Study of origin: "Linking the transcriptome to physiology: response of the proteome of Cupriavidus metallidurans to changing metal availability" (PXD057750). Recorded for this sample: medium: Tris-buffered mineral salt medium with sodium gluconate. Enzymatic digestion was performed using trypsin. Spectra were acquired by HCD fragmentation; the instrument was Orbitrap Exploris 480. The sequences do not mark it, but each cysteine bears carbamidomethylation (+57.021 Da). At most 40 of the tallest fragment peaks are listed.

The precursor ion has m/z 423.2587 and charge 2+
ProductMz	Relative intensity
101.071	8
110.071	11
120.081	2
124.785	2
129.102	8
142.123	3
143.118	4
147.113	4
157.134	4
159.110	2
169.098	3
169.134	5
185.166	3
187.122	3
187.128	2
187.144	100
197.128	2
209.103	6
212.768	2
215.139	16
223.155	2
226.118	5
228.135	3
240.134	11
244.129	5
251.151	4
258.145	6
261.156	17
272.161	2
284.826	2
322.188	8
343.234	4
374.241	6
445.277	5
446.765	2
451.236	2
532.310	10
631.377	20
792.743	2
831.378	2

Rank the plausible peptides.
TIVSALNK
Confidence in the match: 0.99

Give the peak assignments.
129.102 is y1-H2O, 147.113 is y1, 187.144 is a2, 197.128 is b2-H2O, 215.139 is b2, 228.135 is int. LN, 244.129 is y2-NH3, 258.145 is y5-NH3++, 261.156 is y2, 272.161 is int. SAL, 374.241 is y3, 445.277 is y4, 532.310 is y5, 631.377 is y6

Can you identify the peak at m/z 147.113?
The m/z 147.113 peak is y1, meaning the last residue (K), charge 1+.

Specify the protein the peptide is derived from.
Histone-like DNA-binding protein (Rmet_4742, Q1LE22), residues 163 to 170.